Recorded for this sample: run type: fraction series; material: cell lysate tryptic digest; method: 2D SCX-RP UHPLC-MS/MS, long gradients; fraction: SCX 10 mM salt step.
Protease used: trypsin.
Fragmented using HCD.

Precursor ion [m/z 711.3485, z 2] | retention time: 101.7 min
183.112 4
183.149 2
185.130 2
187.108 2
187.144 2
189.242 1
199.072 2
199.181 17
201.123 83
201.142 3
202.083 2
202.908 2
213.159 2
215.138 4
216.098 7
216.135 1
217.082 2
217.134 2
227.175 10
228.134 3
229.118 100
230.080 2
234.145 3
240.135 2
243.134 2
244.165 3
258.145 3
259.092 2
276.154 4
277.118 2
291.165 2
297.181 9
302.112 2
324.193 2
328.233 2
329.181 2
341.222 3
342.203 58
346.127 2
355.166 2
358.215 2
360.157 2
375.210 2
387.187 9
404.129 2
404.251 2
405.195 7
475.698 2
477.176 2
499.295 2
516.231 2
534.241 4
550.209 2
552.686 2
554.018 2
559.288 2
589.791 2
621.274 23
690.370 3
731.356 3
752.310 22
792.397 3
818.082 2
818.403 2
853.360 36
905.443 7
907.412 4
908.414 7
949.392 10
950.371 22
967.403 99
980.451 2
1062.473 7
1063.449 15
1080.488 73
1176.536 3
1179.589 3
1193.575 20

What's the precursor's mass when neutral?
From (m/z − 1.00728) × 2 we get 1420.682 Da.

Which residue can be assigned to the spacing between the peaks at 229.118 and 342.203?
The gap comes to 113.085. The residue that fits is leucine or isoleucine (L/I), residue mass 113.084.

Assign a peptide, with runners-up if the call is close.
DLLLNTMSQ(+0.98)EEK
Reliability: confident

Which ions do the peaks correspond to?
{"int SQ(+0.98)-18": 199.072, "int LL-28": 199.181, "a(2)": 201.123, "int NT": 216.098, "int SQ(+0.98)": 217.082, "int LL": 227.175, "int LN": 228.134, "b(2)": 229.118, "y(2)-18": 258.145, "int Q(+0.98)E": 259.092, "y(2)": 276.154, "b(3)-18": 324.193, "int LNT": 329.181, "b(3)": 342.203, "int SQ(+0.98)E": 346.127, "y(3)-18": 387.187, "y(3)": 405.195, "y(4)-18": 516.231, "y(4)": 534.241, "y(5)": 621.274, "y(6)": 752.310, "y(7)": 853.360, "y(8)-18": 949.392, "y(8)-17": 950.371, "y(8)": 967.403, "y(9)-18": 1062.473, "y(9)": 1080.488, "y(10)-17": 1176.536, "y(10)": 1193.575}

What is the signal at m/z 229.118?
The peak at m/z 229.118 is the ion b(2), which here means the first 2 residues (DL), charge 1+.

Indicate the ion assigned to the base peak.
Ion b(2) is the peak at m/z 229.118: the first 2 residues (DL), charge 1+.

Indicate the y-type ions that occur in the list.
y2, y3, y4, y5, y6, y7, y8, y9 and y10.